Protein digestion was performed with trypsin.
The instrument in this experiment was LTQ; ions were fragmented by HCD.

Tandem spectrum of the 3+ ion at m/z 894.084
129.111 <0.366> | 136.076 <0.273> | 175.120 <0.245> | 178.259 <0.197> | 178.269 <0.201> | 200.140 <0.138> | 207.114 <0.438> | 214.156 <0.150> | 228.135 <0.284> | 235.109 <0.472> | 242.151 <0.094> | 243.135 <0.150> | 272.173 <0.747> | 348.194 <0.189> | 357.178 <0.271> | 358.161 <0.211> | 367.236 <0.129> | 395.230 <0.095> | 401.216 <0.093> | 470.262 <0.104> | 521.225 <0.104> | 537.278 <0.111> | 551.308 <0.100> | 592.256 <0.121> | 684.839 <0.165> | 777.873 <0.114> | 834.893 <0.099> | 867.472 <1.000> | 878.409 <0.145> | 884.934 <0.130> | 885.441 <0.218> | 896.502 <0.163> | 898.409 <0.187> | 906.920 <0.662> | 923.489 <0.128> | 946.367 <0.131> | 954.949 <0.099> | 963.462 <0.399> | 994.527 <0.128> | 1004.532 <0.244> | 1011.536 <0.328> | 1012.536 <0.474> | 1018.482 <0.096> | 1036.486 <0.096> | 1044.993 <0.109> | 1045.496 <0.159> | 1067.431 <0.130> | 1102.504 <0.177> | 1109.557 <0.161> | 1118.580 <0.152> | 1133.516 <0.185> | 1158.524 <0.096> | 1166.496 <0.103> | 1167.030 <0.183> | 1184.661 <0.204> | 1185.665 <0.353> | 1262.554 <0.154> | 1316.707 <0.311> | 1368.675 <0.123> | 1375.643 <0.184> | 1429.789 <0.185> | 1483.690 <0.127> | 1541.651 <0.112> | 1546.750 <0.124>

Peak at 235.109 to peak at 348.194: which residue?
Observed 113.085, residue mass 113.084, matched to leucine or isoleucine (L/I).

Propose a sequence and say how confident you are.
1. AYIEDYLGSNADSYNHPNAAIEPR | near certain

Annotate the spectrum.
867.472 y8
272.173 y2
906.920 y17²⁺
235.109 b2
207.114 a2
963.462 y18²⁺
136.076 Imm-Y
175.120 y1
1004.532 y9
358.161 int IED
348.194 b3
898.409 y17-NH3²⁺
1167.030 y21²⁺
1102.504 y20²⁺
684.839 y12²⁺
1045.496 y19²⁺ isotope
1118.580 y10
243.135 int IE
878.409 y16²⁺
1483.690 y13
1368.675 y12
777.873 y14²⁺
1044.993 y19²⁺
521.225 int YIED
954.949 y18-NH3²⁺
834.893 y15²⁺
1036.486 y19-NH3²⁺
1158.524 y21-NH3²⁺
401.216 y3

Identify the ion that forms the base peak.
The peak at m/z 867.472 is assigned to y8, which represents the last 8 residues (PNAAIEPR), charge 1+.

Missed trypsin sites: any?
No site was missed.